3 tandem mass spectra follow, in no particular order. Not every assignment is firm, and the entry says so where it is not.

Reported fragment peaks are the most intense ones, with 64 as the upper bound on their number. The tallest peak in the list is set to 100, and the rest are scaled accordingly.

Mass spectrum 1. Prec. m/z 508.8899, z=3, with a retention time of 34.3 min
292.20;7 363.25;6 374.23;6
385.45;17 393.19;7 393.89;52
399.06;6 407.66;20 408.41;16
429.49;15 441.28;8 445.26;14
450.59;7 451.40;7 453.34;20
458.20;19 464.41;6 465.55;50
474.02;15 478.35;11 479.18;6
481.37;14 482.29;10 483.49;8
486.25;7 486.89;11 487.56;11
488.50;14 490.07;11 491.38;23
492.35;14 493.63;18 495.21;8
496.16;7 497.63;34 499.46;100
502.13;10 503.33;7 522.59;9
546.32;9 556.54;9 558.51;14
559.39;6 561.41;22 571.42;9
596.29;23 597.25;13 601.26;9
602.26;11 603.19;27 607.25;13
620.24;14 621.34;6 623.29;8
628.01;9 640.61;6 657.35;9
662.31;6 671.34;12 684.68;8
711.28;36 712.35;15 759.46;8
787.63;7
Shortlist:
  NRYWH[Carbamidomethyl]DNC[Carbamidomethyl]FR, 0.90
Elemental formula: C66H89N23O18S
Protein match: Four and a half LIM domains protein 1 (Fhl1, P97447)
Location: 58-67
Order taken from the database: N1-R2, N7-R10
Explained peaks: 407.66 [b5²⁺]; 453.34 [y6²⁺]; 465.55 [b6²⁺]; 546.32 [y7²⁺]; 596.29 [y4]; 602.26 [b8²⁺ or b4-H2O]; 620.24 [b4]; 621.34 [b4 13C]; 628.01 [y8²⁺]; 711.28 [y5]; 712.35 [y5 13C]

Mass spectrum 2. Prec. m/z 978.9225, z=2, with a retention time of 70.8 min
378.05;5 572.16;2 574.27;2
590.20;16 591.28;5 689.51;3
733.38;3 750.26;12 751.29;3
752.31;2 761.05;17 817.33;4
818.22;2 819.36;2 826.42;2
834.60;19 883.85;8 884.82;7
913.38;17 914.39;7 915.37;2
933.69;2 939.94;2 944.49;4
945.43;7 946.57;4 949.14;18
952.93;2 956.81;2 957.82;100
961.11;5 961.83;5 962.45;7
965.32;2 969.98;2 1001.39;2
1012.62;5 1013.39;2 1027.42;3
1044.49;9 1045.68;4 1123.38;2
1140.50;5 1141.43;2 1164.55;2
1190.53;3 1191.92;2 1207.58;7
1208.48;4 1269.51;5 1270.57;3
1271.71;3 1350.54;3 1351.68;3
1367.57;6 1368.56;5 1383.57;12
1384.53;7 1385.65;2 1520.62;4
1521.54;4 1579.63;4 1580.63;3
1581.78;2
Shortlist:
  [Carbamyl]-FVFHNEQVYC[Carbamidomethyl]PDC[Carbamidomethyl]AK, 0.85
  other, 0.15
Elemental formula: C86H121N23O26S2
Protein match: Four and a half LIM domains protein 1 (Fhl1, P97447)
Location: 264-278
Order taken from the database: P11-D12, C13-K15
Explained peaks: 378.05 [y3]; 574.27 [b4]; 590.20 [y5]; 591.28 [y5 13C]; 750.26 [y6]; 751.29 [y6 13C]; 761.05 [y12²⁺]; 817.33 [b6]; 818.22 [b6 13C]; 834.60 [y13²⁺]; 883.85 [y14²⁺]; 913.38 [y7]; 914.39 [y7 13C]; 945.43 [b7]; 946.57 [b7 13C]; 1027.42 [b8-NH3]; 1044.49 [b8]; 1045.68 [b8 13C]; 1140.50 [y9]; 1141.43 [y9 13C]; 1190.53 [b9-NH3]; 1207.58 [b9]; 1208.48 [b9 13C]; 1269.51 [y10]; 1270.57 [y10 13C]; 1350.54 [b10-NH3]; 1351.68 [b10-NH3 13C]; 1367.57 [b10]; 1368.56 [b10 13C]; 1383.57 [y11]; 1384.53 [y11 13C]; 1520.62 [y12]; 1521.54 [y12 13C]; 1579.63 [b12]; 1580.63 [b12 13C]

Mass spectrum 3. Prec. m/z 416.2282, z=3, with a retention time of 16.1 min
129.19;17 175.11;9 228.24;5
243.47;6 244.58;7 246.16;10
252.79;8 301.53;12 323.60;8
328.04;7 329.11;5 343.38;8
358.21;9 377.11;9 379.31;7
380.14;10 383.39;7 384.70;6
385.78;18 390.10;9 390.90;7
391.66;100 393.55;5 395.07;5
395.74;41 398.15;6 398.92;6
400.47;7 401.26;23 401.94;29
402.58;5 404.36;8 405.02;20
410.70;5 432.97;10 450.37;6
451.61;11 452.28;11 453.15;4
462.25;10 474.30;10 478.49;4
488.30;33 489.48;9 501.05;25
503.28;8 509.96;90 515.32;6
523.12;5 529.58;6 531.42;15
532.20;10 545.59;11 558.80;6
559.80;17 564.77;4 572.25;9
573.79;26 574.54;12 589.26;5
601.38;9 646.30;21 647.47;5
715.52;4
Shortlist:
  K[Carbamidomethyl]C[Carbamidomethyl]SVNLANKR, 0.45
  [Carbamidomethyl]-KC[Carbamidomethyl]SVNLANKR, 0.40
Protein match: Four and a half LIM domains protein 1 (Fhl1, P97447)
Location: 254-263
Explained peaks for the leading candidate: 175.11 [y1]; 301.53 [y5²⁺ or y8³⁺]; 323.60 [b5²⁺]; 380.14 [b6²⁺]; 432.97 [b3]; 451.61 [y8²⁺]; 488.30 [y4]; 489.48 [y4 13C]; 531.42 [y9²⁺]; 601.38 [y5]; 646.30 [b5]; 647.47 [b5 13C]; 715.52 [y6]

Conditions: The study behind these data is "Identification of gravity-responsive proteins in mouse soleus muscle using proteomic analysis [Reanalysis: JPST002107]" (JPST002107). The sample is from Mus musculus. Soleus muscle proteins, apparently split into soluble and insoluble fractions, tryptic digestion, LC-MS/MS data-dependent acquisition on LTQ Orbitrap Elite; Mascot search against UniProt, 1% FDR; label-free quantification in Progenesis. Recorded for this sample: strain: C57BL/6J; material: soleus muscle; treatment: hypergravity. Proteolysis: trypsin. Spectrometer: LTQ Orbitrap Elite. Low-resolution MS/MS; allow 0.5 m/z on fragment masses.